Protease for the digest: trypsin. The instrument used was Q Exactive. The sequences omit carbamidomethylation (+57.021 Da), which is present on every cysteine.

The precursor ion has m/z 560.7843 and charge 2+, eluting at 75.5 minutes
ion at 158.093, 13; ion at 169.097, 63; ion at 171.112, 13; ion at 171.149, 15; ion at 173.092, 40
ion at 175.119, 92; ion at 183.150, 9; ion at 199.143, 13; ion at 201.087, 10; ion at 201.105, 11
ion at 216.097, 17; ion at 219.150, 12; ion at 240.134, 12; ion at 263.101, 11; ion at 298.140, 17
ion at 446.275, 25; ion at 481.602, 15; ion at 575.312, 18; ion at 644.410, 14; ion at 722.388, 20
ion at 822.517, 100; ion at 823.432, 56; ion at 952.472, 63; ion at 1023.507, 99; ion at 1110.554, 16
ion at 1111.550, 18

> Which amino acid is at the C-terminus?
R, arginine.

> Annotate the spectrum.
y1-NH3 158.093, b2 169.097, int(GI) 171.112, int(AE-CO) 173.092, y1 175.119, int(AE) 201.087, b3 298.140, y4 446.275, y5 575.312, y6 722.388, y7 823.432, y8 952.472, y9 1023.507

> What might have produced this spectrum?
PAETFETGIR [very strong, 99%]

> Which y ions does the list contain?
y1, y4, y5, y6, y7, y8 and y9.